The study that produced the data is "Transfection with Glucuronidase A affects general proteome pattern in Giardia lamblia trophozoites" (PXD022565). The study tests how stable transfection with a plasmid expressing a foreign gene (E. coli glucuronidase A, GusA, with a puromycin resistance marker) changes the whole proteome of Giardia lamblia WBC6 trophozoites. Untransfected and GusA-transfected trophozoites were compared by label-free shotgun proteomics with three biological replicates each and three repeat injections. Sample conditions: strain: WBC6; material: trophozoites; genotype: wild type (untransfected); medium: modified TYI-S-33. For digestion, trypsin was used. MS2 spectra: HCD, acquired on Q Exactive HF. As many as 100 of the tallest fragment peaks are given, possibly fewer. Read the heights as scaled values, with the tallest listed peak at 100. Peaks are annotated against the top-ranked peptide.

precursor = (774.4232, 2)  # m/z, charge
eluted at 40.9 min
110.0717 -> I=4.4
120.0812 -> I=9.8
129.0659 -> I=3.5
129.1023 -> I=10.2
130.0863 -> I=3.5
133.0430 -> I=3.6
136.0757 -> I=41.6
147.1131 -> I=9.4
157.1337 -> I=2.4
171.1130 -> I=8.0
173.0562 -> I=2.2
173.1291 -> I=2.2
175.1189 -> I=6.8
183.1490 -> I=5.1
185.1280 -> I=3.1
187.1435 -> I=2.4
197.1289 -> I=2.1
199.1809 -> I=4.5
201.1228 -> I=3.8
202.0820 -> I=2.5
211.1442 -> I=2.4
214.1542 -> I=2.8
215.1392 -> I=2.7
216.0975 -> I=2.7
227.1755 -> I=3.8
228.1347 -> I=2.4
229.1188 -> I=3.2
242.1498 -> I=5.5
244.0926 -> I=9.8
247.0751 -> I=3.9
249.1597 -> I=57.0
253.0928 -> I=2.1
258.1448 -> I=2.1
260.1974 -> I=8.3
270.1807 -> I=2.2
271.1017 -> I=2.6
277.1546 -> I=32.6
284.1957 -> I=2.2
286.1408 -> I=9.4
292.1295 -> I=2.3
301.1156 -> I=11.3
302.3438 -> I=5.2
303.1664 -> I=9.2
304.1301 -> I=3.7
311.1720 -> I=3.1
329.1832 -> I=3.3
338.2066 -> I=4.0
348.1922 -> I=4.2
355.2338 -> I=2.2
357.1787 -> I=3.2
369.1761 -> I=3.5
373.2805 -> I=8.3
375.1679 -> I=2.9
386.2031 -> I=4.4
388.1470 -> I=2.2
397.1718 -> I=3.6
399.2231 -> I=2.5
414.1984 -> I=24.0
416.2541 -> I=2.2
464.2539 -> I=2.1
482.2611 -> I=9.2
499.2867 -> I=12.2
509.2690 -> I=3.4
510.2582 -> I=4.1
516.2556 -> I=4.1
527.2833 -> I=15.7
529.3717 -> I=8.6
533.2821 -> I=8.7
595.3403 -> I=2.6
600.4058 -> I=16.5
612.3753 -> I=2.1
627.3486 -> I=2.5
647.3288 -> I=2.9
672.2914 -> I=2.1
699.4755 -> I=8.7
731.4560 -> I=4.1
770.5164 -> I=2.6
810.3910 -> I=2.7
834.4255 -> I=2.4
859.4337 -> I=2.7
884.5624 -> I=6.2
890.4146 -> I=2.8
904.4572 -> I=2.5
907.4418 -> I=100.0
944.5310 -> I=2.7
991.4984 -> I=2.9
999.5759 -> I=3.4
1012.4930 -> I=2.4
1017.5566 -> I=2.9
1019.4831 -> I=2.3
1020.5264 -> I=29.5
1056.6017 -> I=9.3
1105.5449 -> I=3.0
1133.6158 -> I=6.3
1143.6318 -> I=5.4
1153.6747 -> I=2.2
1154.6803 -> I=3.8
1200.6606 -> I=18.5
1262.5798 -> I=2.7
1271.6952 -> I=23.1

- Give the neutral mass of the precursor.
  By the relation M = (m/z − 1.00728) × 2, M is 1546.832 Da.

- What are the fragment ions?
  - 147.1131: y1 +K
- 260.1974: y2 +L
- 373.2805: y3 +L
- 529.3717: y5 +GV
- 600.4058: y6 +A
- 699.4755: y7 +V
- 770.5164: y8 +A
- 884.5624: y9 +N
- 999.5759: y10 +D
- 1056.6017: y11 +G
- 1143.6318: y12 +S
- 1200.6606: y13 +G
- 1271.6952: y14 +A
- 277.1546: b2 +YL
- 348.1922: b3 +A
- 1019.4831: b11
- 129.1023: y1-H2O
- 130.0863: y1-NH3
- 627.3486: y14-H2O++
- 249.1597: a2
- 202.0820: int GSG
- 216.0975: int AGS
- 228.1347: int VAG
- 242.1498: int LAG
- 270.1807: int GVL
- 301.1156: int DNA
- 329.1832: int LAGS
- 136.0757: Imm-Y

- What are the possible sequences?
  YLAGSGDNAVAGVLLK, almost certain, 99%

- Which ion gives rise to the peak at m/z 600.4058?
  m/z 600.4058 is due to y6, that is, the last 6 residues (AGVLLK), charge 1+.

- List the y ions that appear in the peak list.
  y1, y2, y3, y5, y6, y7, y8, y9, y10, y11, y12, y13 and y14.

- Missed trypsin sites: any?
  The peptide contains none.

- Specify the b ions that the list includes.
  b2, b3 and b11.